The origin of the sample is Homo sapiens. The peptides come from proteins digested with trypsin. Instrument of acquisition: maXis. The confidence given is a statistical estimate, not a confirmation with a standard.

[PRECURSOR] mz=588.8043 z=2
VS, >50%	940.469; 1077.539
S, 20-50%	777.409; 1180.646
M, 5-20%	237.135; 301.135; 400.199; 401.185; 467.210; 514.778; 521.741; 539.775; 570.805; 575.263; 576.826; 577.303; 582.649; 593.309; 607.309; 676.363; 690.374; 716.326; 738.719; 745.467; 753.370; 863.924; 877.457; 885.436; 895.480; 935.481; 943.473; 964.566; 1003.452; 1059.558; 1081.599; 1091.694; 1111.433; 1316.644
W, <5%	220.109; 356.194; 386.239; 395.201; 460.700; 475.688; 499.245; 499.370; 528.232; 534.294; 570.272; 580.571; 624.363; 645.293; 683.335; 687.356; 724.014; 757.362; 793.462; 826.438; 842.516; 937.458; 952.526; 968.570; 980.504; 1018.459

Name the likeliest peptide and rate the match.
VHYTVCIWR
Confidence: firm, 99%

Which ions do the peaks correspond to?
- 237.135: b2
- 400.199: b3
- 676.363: y5
- 777.409: y6
- 940.469: y7
- 1077.539: y8

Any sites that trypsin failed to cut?
Missed sites: 0.

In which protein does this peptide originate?
Complement C4-A (C4A, P0C0L4), residues 1466 to 1474; the same sequence is also encoded elsewhere (other genes: 1).